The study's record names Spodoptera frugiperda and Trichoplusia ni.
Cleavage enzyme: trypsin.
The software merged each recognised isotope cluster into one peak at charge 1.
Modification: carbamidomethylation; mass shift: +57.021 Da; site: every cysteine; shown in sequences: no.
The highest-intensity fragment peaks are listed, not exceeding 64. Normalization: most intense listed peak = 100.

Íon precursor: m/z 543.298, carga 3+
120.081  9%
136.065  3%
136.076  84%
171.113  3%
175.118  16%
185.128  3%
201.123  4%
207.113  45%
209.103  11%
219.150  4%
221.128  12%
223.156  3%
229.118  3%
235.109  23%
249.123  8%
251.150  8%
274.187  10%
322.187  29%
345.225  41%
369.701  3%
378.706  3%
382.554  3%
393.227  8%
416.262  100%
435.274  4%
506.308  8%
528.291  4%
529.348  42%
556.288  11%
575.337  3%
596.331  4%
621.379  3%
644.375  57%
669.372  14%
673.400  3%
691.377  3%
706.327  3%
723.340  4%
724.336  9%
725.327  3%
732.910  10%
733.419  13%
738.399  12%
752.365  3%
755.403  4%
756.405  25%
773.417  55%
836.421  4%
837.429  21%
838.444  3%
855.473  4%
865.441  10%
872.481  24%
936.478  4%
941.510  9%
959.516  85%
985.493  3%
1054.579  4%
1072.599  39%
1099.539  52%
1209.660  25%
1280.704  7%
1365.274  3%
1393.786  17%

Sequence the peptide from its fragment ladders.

A precursor at m/z 543.298 with charge 3+ means a neutral mass of 1626.872 Da.

Beginning at water plus a proton (19.018), read the y ions from the C-terminus:
y1 175.118: +156.100 = R
y2 274.187: +99.069 = V
y3 345.225: +71.038 = A
y4 416.262: +71.037 = A
y5 529.348: +113.086 = L/I
y6 644.375: +115.027 = D
y7 773.417: +129.042 = E
y8 872.481: +99.064 = V
y9 959.516: +87.035 = S
y10 1072.599: +113.083 = L/I
y11 1209.660: +137.061 = H
y12 1280.704: +71.044 = A
y13 1393.786: +113.082 = L/I
The gap from the last y ion to the whole peptide (MH+) is 234.09, which corresponds to a gap that could be A + Y, or F + S, or H + P

b series, N-terminal residue first, counted from a proton (1.007):
b2 235.109: +234.102 = a gap that could be A + Y, or F + S, or H + P
b ion 556.288: +321.179 = residues left unassigned
b ion 669.372: +113.084 = L/I
b ion 756.405: +87.033 = S
b ion 855.473: +99.068 = V
b ion 1099.539: +244.066 = a gap that could be D + E

Together the steps give <234.102>LAHLSVEDLAAVR, with each open stretch written as its mass. Any L could be I.

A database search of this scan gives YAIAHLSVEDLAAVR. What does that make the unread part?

234.102: YA, 234.100 by calculation
The peptide's calculated mass is 1626.873 Da.

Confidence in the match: 0.99
Annotation: 416.262: y4+ | 959.516: y9+ | 136.076: immonium Y | 644.375: y6+ | 773.417: y7+ | 1099.539: b10+ | 207.113: a2+ | 529.348: y5+ | 345.225: y3+ | 1072.599: y10+ | 322.187: internal IAH | 1209.660: y11+ | 756.405: b7+ | 872.481: y8+ | 235.109: b2+ | 1393.786: y13+ | 175.118: y1+ | 669.372: b6+ | 733.419: y14++ 13C | 738.399: b7-H2O+ | 556.288: b5+ | 209.103: internal AH | 274.187: y2+ | 732.910: y14++ | 941.510: y9-H2O+ | 251.150: internal HL | 393.227: internal AIAH | 1280.704: y12+ | 201.123: internal LS | 855.473: b8+ | 528.291: y10-NH3++ | 755.403: y7-H2O+ | 596.331: y11-H2O++ | 435.274: internal IAHL | 185.128: internal AI | 369.701: b7-H2O++ | 171.113: internal AV | 229.118: internal VE | 378.706: b7++ | 223.156: internal HL-CO